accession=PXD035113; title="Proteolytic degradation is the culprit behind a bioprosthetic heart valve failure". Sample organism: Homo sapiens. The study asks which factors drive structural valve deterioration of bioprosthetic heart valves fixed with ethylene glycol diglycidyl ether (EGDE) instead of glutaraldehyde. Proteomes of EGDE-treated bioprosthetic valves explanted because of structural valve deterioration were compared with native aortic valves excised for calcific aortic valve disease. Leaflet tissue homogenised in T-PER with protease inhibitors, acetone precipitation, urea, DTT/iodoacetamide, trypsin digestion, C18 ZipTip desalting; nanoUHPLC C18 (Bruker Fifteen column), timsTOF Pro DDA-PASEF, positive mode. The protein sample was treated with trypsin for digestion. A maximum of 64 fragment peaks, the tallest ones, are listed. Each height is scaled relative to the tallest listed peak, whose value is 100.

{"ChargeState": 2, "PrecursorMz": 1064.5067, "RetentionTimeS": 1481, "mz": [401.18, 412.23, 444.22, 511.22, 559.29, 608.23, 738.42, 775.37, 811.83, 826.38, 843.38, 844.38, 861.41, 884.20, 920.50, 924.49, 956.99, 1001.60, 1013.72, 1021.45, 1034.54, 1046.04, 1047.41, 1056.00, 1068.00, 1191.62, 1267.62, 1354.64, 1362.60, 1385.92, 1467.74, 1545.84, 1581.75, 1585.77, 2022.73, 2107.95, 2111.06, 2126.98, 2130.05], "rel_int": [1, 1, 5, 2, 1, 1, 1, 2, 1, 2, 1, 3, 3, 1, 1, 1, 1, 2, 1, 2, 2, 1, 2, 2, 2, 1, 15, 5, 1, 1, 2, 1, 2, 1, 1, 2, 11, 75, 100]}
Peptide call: SEGSSVNLSPPLEQC[+57.0215]VPD[+57.0215]R
Reliability: very low, 35%
Annotation: y3 (444.22), y10 (1267.62), y11 (1354.64), y12 (1467.74), y13 (1581.75), b9 (861.41), b9-18 (843.38), b9-17 (844.38), p-17^2 (1056.00)